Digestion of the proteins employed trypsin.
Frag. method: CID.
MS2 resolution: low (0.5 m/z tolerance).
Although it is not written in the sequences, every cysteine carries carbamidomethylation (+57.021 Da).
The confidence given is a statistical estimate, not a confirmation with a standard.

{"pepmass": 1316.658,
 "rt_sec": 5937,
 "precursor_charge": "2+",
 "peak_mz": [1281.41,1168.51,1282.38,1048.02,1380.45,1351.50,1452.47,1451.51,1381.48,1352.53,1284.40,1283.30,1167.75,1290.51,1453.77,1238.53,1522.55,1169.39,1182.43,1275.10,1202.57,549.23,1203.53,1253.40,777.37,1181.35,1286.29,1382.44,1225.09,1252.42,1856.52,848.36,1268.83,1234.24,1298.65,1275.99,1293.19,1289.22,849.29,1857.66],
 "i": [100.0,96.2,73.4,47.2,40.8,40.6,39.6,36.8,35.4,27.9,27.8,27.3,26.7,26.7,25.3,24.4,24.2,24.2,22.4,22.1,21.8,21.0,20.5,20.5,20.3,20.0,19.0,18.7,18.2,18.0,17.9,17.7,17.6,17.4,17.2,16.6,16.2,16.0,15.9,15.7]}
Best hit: ALLPESAEGELAAVCSWADLFQVR
Certainty: 90%
Modified residues: only the fixed ones
Chemical formula: C117H182N30O37S
Theoretical neutral mass: 2631.3003 Da
Cleavages seen: 8 of 23
Marked peaks:
- y4+, 549.23
- y6+ +DL, 777.37
- y7+ +A, 848.36
- y10+ +CSW, 1281.41
- y11+ +V, 1380.45
- y12+ +A, 1451.51
- y13+ +A, 1522.55
- y21++, 1168.51
- b12+, 1181.35
- b13+ +A, 1252.42
- b14+ +V, 1351.50
- y10+ isotope, 1282.38
- b14+ isotope, 1352.53
- y11+ isotope, 1381.48
- y12+ isotope, 1452.47